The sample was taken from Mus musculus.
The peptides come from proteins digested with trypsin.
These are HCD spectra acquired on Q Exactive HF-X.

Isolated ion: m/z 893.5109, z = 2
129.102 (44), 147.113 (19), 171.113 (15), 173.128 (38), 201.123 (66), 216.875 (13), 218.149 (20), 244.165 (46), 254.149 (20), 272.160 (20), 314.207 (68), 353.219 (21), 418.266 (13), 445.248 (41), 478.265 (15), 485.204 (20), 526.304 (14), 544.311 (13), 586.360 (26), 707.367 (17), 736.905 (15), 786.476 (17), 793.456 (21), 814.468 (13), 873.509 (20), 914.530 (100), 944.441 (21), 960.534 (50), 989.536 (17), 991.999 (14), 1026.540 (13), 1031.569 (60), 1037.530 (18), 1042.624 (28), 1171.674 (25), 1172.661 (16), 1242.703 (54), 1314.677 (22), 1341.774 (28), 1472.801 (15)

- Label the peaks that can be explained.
  129.102 -> y1-18, 147.113 -> y1, 171.113 -> internal-VA, 173.128 -> a2, 201.123 -> b2, 218.149 -> y2, 254.149 -> internal-SLA-18, 272.160 -> internal-SLA, 314.207 -> b3, 418.266 -> y4, 445.248 -> b4, 526.304 -> b5-18, 544.311 -> b5, 736.905 -> y14^2+, 793.456 -> y15^2+, 914.530 -> y9, 1042.624 -> y10, 1171.674 -> y11, 1242.703 -> y12, 1341.774 -> y13, 1472.801 -> y14

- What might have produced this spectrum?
  TVLMVAEKPSLAQSIAK (prob. 0.99)

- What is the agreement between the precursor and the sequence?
  The error is +0.1 ppm relative to the theoretical m/z of 893.5108.

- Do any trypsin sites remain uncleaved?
  No missed sites.

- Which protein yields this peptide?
  DNA topoisomerase 3-beta-1 (Top3b, Q9Z321), residues 3 to 19.